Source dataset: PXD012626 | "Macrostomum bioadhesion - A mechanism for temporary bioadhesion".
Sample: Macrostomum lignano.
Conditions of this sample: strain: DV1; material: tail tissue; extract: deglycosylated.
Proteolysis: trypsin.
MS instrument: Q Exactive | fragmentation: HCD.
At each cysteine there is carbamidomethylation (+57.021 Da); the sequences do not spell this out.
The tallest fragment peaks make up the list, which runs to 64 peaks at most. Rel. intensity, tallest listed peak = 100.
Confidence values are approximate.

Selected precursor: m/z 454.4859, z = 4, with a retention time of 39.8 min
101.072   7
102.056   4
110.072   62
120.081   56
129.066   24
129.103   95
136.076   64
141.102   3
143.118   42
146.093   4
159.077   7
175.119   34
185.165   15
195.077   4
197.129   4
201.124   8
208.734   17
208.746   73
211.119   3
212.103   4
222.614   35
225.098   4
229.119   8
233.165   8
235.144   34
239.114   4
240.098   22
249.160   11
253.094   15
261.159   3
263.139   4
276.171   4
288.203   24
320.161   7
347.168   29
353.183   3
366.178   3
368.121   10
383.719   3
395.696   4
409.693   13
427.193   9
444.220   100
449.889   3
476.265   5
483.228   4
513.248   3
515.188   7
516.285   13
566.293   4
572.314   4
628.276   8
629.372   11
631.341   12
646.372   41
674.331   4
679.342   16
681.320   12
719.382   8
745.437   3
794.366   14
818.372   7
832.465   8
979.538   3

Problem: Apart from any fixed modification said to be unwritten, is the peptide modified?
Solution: The answer is no.

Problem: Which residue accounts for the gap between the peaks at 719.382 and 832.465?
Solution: The residue mass of leucine or isoleucine (L/I) is 113.084, which matches the gap of 113.083.

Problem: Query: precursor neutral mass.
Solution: The expression (m/z − 1.00728) × 4 evaluates to 1813.914 Da.

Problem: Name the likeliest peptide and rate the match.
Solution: QQLVDDHFLFKPGDR 99%

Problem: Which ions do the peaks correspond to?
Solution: a(1) at 101.07; imm(H) at 110.07; imm(F) at 120.08; y(1) at 175.12; y(4)²⁺ at 222.61; b(2)-H2O at 239.11; b(2)-NH3 at 240.10; y(3) at 347.17; b(3)-NH3 at 353.18; int(DDH) at 368.12; b(7)-H2O²⁺ at 409.69; y(4)-NH3 at 427.19; y(4) at 444.22; b(8)-H2O²⁺ at 483.23; int(DHFL) at 513.25; int(DDHF) at 515.19; b(5)-H2O at 566.29; y(5) at 572.31; b(6)-H2O at 681.32; y(6) at 719.38; b(7)-H2O at 818.37; y(7) at 832.47; y(8) at 979.54

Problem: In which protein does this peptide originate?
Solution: Arginine kinase (A0A1I8IA01), residues 204 to 218; the same sequence is also encoded elsewhere (other genes: 4).

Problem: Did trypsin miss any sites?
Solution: There are none.

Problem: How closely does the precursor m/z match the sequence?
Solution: Calculation gives m/z 454.4851, hence an error of +1.8 ppm.